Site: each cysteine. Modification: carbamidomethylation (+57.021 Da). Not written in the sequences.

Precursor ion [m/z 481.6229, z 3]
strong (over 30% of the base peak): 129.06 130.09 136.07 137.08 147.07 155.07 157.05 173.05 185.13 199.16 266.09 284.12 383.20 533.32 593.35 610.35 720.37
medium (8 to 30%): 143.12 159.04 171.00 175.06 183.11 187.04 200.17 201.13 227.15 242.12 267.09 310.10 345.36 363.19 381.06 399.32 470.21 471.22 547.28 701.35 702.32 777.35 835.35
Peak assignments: y1-H2O = 137.08; y1 = 155.07; y2 = 284.12; b3 = 363.19; y3 = 383.20; y5-NH3 = 593.35; y5 = 610.35; b7-H2O = 702.32; b7 = 720.37
Suggested sequence: K(+8.01)ILQDGGLQVVEK(+8.01)
ID confidence: confident
Mods: a heavy SILAC label on K1 and a heavy SILAC label on K13
Molecular formula: C51[13C]12H111N13[15N]4O20
Monoisotopic mass: 1441.8475 Da
Precursor mass error: -0.5 ppm
Protein: D-3-phosphoglycerate dehydrogenase (PHGDH, O43175)
Organism: Homo sapiens
Measured neutral mass: 1441.847 Da

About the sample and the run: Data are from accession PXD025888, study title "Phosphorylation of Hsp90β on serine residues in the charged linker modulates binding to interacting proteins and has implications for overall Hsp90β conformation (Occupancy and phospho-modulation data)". Taxonomy: Homo sapiens. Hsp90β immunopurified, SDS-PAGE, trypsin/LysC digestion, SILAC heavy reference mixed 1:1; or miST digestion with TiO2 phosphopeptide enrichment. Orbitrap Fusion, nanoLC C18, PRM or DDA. The instrument used was Orbitrap Fusion. Fragment masses are of low resolution, good to about 0.5 m/z.